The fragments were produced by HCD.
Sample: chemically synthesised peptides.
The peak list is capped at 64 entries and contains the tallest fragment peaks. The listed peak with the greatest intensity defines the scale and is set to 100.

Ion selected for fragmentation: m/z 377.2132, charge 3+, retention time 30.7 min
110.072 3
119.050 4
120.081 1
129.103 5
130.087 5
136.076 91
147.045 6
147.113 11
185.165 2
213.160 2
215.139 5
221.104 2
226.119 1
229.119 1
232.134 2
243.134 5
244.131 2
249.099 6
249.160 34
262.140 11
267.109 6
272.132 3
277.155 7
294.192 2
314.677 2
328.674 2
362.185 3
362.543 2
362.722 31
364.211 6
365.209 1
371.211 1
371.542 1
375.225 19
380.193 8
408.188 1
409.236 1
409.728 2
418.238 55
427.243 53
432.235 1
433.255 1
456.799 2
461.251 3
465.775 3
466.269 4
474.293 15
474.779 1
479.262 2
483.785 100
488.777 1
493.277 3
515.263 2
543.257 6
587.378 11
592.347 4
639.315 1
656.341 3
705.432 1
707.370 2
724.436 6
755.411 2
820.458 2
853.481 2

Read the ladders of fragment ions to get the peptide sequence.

The precursor ion at m/z 377.2132 carries charge 3+, so its neutral mass is 1128.618 Da.

y series | from C-terminus | start H2O + H+ (19.018):
y1 147.113: +128.095 = K
y2 262.140: +115.027 = D
y3 375.225: +113.085 = L/I
y4 474.293: +99.068 = V
y5 587.378: +113.085 = L/I
y6 724.436: +137.058 = H
y7 853.481: +129.045 = E
From the last y ion up to MH+: 276.14 = a gap, perhaps L/I + Y

b ions in order from the N-terminus, measured from a proton (1.007):
b2 277.155: +276.148 = a gap, perhaps L/I + Y
b4 543.257: +266.102 = a gap, perhaps E + H
b5 656.341: +113.084 = L/I
b6 755.411: +99.070 = V
Gap from the last b ion to MH+ - H2O: 356.20 = an unassigned stretch

Sequence with mass gaps: [276.148 Da]EHLVLDK. Each L may be isoleucine.

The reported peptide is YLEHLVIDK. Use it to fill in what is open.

The gap of 276.148 is YL, calculated 276.147.
Calculated mass 1128.618 Da; observed 1128.618 Da.

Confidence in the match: 99%
Peak identities: [(110.072, "H immonium"), (129.103, "y1-18"), (130.087, "y1-17"), (136.076, "Y immonium"), (147.113, "y1"), (185.165, "internal LV-28"), (213.160, "internal LV"), (215.139, "internal LE-28"), (229.119, "internal ID"), (243.134, "internal LE"), (244.131, "y2-18"), (249.099, "internal EH-18"), (249.160, "a2"), (262.140, "y2"), (267.109, "internal EH"), (272.132, "b4^2"), (277.155, "b2"), (294.192, "y5^2"), (328.674, "b5^2"), (362.185, "internal LEH-18"), (362.722, "y6^2"), (371.211, "precursor-18^3"), (371.542, "precursor-17^3"), (375.225, "y3"), (380.193, "internal LEH"), (418.238, "y7-18^2"), (427.243, "y7^2"), (474.293, "y4"), (474.779, "y8-18^2"), (479.262, "internal EHLV"), (483.785, "y8^2"), (493.277, "internal LEHL"), (515.263, "a4"), (543.257, "b4"), (587.378, "y5"), (656.341, "b5"), (724.436, "y6"), (755.411, "b6"), (853.481, "y7")]